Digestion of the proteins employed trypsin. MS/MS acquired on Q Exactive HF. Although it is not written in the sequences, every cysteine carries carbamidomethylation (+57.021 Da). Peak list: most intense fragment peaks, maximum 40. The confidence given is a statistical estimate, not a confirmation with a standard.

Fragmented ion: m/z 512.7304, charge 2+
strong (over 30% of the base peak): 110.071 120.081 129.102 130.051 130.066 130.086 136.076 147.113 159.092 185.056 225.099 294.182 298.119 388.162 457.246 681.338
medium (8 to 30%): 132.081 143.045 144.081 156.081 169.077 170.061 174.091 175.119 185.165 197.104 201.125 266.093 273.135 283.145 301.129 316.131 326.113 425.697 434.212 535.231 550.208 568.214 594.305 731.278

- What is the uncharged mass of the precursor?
  1023.446 Da; that is (m/z − 1.00728) times 2.

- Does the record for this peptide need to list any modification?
  Yes, the peptide is modified: acetylation on the N-terminus.

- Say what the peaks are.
  147.113,y1
294.182,y2
457.246,y3
594.305,y4
681.338,y5
434.212,y6++
568.214,b4
731.278,b5
129.102,y1-H2O
130.086,y1-NH3
425.697,y6-NH3++
326.113,b2-H2O
550.208,b4-H2O
130.051,a1
316.131,a2
197.104,int(SH-CO)
225.099,int(SH)
273.135,int(HY-CO)
301.129,int(HY)
388.162,int(SHY)
535.231,int(SHYF)
110.071,immonium H
120.081,immonium F
136.076,immonium Y
159.092,immonium W

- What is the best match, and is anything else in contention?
  (ac)-DWSHYFK, probability 85%

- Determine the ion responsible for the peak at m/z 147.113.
  The peak at m/z 147.113 is assigned to y1, which represents the last residue (K), charge 1+.

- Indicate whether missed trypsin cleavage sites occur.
  There are none.